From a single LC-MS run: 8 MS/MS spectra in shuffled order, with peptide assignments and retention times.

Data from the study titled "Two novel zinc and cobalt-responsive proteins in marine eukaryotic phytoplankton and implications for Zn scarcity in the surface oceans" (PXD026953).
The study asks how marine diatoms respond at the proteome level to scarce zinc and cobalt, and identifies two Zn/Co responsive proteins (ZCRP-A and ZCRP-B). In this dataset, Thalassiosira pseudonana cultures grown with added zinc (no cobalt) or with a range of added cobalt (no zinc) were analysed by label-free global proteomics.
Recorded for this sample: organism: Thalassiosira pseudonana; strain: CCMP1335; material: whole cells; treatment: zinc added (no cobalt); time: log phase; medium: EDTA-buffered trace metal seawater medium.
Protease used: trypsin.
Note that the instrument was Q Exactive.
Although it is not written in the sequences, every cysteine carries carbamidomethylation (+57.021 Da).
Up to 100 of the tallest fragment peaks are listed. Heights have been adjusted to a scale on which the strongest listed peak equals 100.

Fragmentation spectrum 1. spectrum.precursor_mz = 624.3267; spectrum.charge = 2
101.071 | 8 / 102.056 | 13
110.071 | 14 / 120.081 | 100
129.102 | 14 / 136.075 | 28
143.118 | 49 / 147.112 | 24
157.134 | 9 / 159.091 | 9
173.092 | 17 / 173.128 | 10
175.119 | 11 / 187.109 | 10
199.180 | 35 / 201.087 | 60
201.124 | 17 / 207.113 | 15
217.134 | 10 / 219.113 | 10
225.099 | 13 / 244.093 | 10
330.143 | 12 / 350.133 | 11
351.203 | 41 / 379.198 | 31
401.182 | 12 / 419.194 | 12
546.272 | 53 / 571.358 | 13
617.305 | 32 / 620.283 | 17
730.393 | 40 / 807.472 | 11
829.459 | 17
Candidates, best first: {"EAFAVIAPNMGK": "99%"}
Annotated peaks:
m/z 147.11: y1
m/z 546.27: y5
m/z 617.31: y6
m/z 730.39: y7
m/z 829.46: y8
m/z 201.09: b2
m/z 419.19: b4
m/z 129.10: y1-H2O
m/z 187.11: y2-NH3
m/z 330.14: b3-H2O
m/z 401.18: b4-H2O
m/z 102.06: a1
m/z 173.09: a2
m/z 219.11: int AF
m/z 120.08: Imm-F
RT (min): 117.4

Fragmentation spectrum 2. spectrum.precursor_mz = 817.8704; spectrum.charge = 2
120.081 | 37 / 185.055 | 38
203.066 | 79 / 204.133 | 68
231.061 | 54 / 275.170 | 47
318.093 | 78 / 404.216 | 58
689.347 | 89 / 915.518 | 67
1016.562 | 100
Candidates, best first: {"DDSDDATLIDAVEAGK": "99%"}
Annotated peaks:
m/z 204.13: y2
m/z 275.17: y3
m/z 404.22: y4
m/z 689.35: y7
m/z 915.52: y9
m/z 1016.56: y10
m/z 231.06: b2
m/z 318.09: b3
m/z 203.07: a2
RT (min): 133.8

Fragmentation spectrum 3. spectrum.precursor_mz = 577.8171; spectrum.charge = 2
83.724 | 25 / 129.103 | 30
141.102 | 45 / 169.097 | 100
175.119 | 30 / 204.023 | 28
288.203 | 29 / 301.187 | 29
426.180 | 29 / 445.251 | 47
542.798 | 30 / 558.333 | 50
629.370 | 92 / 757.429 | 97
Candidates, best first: {"APTQQAIGAAAR": "99%"}
Annotated peaks:
m/z 175.12: y1
m/z 445.25: y5
m/z 558.33: y6
m/z 629.37: y7
m/z 757.43: y8
m/z 169.10: b2
m/z 141.10: a2
RT (min): 46.1

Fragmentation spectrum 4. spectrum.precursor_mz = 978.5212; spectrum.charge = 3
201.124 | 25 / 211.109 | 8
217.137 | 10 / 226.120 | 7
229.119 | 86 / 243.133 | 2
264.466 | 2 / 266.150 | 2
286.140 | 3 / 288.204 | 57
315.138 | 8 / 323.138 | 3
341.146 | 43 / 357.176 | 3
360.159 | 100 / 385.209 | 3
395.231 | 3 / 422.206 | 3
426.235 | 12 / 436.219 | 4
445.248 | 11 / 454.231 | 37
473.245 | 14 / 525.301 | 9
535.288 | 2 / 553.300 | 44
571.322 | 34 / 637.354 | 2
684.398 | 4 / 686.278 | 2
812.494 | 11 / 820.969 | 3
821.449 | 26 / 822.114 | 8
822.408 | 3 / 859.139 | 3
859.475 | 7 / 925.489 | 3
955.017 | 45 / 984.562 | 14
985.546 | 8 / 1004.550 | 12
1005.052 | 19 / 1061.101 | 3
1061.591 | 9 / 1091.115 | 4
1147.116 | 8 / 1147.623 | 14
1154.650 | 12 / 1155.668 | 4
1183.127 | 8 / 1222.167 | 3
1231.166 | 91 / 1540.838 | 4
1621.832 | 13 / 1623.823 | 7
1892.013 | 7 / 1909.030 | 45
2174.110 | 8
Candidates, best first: {"EVMIPAGDIVPGDVCLLGLGDKIPADLR": "99%"}
Annotated peaks:
m/z 288.20: y2
m/z 571.32: y5
m/z 684.40: y6
m/z 812.49: y7
m/z 984.56: y9
m/z 1154.65: y11
m/z 1540.84: y14
m/z 1909.03: y18
m/z 955.02: y18++
m/z 1004.55: y19++
m/z 1061.10: y20++
m/z 1147.12: y22++
m/z 1231.17: y24++
m/z 229.12: b2
m/z 360.16: b3
m/z 473.25: b4
m/z 1892.01: y18-NH3
m/z 1222.17: y24-H2O++
m/z 211.11: b2-H2O
m/z 201.12: a2
m/z 445.25: a4
m/z 226.12: int PAG
m/z 286.14: int GDI
m/z 341.15: int PAGD
m/z 357.18: int AGDI
m/z 385.21: int GDIV
m/z 454.23: int PAGDI
m/z 553.30: int PAGDIV
m/z 1005.05: y19++ M+1
m/z 1147.62: y22++ M+1
RT (min): 209.1

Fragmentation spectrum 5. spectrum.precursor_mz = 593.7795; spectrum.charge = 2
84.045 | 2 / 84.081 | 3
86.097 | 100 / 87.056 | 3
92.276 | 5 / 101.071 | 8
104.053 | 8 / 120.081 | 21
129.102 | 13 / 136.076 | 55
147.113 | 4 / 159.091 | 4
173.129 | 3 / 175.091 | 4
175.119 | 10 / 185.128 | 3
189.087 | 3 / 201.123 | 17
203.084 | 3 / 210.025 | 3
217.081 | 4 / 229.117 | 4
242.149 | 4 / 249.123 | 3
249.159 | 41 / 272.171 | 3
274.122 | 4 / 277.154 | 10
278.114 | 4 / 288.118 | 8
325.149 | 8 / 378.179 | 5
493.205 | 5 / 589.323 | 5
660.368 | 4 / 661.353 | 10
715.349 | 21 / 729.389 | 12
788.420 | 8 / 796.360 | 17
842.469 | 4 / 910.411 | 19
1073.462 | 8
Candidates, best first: {"IYNGFVDCAK": "99%"}
Annotated peaks:
m/z 147.11: y1
m/z 378.18: y3
m/z 493.21: y4
m/z 796.36: y7
m/z 910.41: y8
m/z 1073.46: y9
m/z 277.15: b2
m/z 129.10: y1-H2O
m/z 201.12: y2-NH3
m/z 249.16: a2
m/z 278.11: int YN
m/z 84.08: Imm-K-NH3
m/z 86.10: Imm-L/I
m/z 87.06: Imm-N
m/z 120.08: Imm-F
m/z 136.08: Imm-Y
RT (min): 84.7

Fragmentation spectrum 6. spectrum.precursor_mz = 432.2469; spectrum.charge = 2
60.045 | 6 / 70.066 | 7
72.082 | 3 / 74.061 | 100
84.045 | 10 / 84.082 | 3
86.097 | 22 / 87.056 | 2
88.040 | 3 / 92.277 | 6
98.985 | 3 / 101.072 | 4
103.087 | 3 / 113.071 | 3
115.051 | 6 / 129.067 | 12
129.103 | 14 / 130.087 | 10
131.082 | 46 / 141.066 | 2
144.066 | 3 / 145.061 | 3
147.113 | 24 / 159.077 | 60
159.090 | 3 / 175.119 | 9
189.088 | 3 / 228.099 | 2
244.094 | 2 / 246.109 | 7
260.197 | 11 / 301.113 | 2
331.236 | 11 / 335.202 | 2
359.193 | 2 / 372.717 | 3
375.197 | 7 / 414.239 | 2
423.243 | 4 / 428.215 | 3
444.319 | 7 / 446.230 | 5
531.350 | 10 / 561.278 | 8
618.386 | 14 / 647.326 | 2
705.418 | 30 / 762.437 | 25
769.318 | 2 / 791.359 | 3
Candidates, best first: {"TGSSSIAIK": "99%"}
Annotated peaks:
m/z 147.11: y1
m/z 260.20: y2
m/z 331.24: y3
m/z 444.32: y4
m/z 531.35: y5
m/z 618.39: y6
m/z 705.42: y7
m/z 762.44: y8
m/z 159.08: b2
m/z 246.11: b3
m/z 129.10: y1-H2O
m/z 130.09: y1-NH3
m/z 372.72: y8-H2O++
m/z 141.07: b2-H2O
m/z 228.10: b3-H2O
m/z 74.06: a1
m/z 131.08: a2
m/z 423.24: p-H2O++
m/z 145.06: int GS
m/z 359.19: int SSIA
m/z 60.05: Imm-S
m/z 84.08: Imm-K-NH3
m/z 86.10: Imm-L/I
RT (min): 42.8

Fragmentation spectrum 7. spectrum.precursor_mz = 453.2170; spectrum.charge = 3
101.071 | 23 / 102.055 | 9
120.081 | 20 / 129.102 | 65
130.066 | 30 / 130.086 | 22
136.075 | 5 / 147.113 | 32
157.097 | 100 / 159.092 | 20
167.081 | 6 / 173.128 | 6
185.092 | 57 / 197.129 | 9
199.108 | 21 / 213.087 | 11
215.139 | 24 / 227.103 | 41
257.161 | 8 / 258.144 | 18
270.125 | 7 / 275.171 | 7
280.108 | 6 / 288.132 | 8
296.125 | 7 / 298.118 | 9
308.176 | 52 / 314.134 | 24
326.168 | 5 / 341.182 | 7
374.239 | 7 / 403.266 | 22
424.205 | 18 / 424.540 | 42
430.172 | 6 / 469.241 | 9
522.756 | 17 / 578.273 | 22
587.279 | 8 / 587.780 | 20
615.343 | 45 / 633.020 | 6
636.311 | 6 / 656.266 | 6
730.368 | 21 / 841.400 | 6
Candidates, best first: {"SPEWQDPDKQK": "99%"}
Annotated peaks:
m/z 147.11: y1
m/z 275.17: y2
m/z 403.27: y3
m/z 615.34: y5
m/z 308.18: y5++
m/z 730.37: y6
m/z 522.76: y8++
m/z 587.28: y9++
m/z 424.21: y10+++
m/z 185.09: b2
m/z 314.13: b3
m/z 129.10: y1-H2O
m/z 130.09: y1-NH3
m/z 257.16: y2-H2O
m/z 258.14: y2-NH3
m/z 841.40: y7-NH3
m/z 578.27: y9-H2O++
m/z 167.08: b2-H2O
m/z 296.13: b3-H2O
m/z 157.10: a2
m/z 199.11: int PE-CO
m/z 213.09: int DP
m/z 227.10: int PE
m/z 341.18: int PDK
m/z 430.17: int WQD
m/z 469.24: int PDKQ
m/z 656.27: int PEWQD
m/z 101.07: Imm-Q
m/z 102.06: Imm-E
m/z 159.09: Imm-W
RT (min): 53.7

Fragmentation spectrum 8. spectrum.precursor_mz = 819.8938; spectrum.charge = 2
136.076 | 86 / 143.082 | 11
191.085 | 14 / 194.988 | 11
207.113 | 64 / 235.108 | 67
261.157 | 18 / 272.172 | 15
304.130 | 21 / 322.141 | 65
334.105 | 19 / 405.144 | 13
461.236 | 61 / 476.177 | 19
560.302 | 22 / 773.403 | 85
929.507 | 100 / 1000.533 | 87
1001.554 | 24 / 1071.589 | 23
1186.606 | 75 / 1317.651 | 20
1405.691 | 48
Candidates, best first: {"YASMDAAGVAAAVAENK": "99%"}
Annotated peaks:
m/z 261.16: y2
m/z 461.24: y4
m/z 560.30: y5
m/z 773.40: y8
m/z 929.51: y10
m/z 1000.53: y11
m/z 1071.59: y12
m/z 1186.61: y13
m/z 1317.65: y14
m/z 235.11: b2
m/z 322.14: b3
m/z 304.13: b3-H2O
m/z 207.11: a2
m/z 143.08: int AA
m/z 334.11: int SMD
m/z 405.14: int ASMD
m/z 136.08: Imm-Y
RT (min): 122.8